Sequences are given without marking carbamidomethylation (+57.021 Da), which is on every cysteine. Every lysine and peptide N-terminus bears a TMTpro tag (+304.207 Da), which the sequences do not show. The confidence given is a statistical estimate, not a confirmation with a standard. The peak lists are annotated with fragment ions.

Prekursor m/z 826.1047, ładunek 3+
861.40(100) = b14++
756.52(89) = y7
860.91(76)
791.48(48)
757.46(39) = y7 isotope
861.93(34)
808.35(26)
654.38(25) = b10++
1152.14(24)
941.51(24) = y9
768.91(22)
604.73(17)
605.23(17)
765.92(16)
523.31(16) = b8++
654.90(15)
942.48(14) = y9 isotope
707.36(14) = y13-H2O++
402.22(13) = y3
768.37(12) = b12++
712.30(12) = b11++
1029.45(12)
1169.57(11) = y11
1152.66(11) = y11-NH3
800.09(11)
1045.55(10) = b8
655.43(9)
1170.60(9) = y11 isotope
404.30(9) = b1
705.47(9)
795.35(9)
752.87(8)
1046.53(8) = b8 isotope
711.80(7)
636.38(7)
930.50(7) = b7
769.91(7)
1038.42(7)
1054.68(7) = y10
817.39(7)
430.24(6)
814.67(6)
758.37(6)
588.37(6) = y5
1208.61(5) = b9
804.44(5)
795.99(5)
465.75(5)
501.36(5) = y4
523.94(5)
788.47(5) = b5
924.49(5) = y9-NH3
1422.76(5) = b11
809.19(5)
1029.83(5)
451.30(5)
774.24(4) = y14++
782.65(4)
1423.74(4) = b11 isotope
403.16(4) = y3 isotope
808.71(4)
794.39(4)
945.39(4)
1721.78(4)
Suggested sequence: VTGPEAADYVDINAPASVNIR
P(correct): 99%
PTMs: only the fixed ones
Calculated mass: 2475.2930 Da
Mass error: -0.3 ppm
Matched intensity: 51%
Bond coverage: 12 of 20
From protein: Fructose-1,6-bisphosphatase (KY5_5173c, A0A291QEP9)
Position in protein: 141-161
Taxon: Streptomyces formicae

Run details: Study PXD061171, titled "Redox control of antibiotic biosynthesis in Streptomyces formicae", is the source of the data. Derived from Streptomyces formicae. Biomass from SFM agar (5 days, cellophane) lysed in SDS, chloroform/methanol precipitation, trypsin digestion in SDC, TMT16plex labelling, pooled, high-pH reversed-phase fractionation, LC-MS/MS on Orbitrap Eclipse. Protease: trypsin. The mass spectrometer used was Orbitrap Eclipse, with CID as the fragmentation method. MS2 resolution: low (0.5 m/z tolerance).